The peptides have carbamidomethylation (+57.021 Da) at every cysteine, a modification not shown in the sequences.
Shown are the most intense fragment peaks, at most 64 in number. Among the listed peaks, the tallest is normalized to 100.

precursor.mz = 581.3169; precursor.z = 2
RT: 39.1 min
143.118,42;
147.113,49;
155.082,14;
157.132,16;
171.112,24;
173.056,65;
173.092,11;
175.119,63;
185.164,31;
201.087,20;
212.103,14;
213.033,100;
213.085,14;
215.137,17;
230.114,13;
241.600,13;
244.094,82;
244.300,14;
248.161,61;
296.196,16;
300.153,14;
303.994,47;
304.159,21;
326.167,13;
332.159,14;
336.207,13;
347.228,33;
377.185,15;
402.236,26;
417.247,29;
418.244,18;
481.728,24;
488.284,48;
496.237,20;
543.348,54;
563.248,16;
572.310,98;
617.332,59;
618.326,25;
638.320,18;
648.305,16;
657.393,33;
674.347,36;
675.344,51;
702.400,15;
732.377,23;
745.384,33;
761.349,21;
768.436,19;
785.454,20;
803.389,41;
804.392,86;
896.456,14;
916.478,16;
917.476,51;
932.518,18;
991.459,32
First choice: QTFQNPVVTK
Estimated probability: 99%
Calculated monoisotopic mass: 1160.6190 Da; Precursor error: +0.2 ppm; Explained intensity: 25%; Bonds covered: 7 of 9; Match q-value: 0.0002; Species: Bos taurus
Interpreted peaks:
precursor-H2O^2	572.310
y2	248.161
y5	543.348
y1	147.113
y6	657.393
y3	347.228
y7	785.454
y8	932.518
int PVV	296.196
b3	377.185
b8-H2O	896.456
b2-H2O	212.103
b2-NH3	213.085
b2	230.114
Looks chimeric with: DGALEEQIER, charge 2, m/z 580.28; its peaks: b2 173.056, y1 175.119, b3 244.094, y2 304.159, y3 417.247, y5 674.347, y6 803.389, y7 916.478

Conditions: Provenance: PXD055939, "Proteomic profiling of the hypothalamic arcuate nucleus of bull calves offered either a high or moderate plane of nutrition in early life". Taxonomy: Bos taurus. Conditions of this sample: material: hypothalamic arcuate nucleus. Digestion was done with trypsin. The peptide ions were fragmented by HCD; the mass spectrometer was Q Exactive HF.